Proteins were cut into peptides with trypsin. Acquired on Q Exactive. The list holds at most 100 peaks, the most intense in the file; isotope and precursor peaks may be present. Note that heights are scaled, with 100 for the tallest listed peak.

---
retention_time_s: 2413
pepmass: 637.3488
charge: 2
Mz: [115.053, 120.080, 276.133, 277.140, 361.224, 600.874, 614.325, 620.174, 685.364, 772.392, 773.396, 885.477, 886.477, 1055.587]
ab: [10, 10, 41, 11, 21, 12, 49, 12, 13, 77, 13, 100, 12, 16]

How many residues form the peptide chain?
The peptide has 13 residues.

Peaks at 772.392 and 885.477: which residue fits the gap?
That is a gap of 113.085, so it matches leucine or isoleucine (L/I) (residue mass 113.084).

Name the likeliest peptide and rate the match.
1) FAGILSAPSASPR - 0.99

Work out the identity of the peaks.
614.325 y6, 685.364 y7 +A, 772.392 y8 +S, 885.477 y9 +L, 1055.587 y11 +GI, 276.133 b3 +FAG, 120.080 immonium F, 773.396 y8 13C, 886.477 y9 13C

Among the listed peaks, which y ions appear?
y6, y7, y8, y9 and y11.

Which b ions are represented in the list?
b3.

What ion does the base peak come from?
Ion: y9. m/z: 885.477. Corresponds to the last 9 residues (LSAPSASPR), charge 1+.

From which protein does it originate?
Alpha-1,3-glucanase/mutanase, putative (AFUB_097510, B0YE16, Aspergillus fumigatus), residues 65 to 77.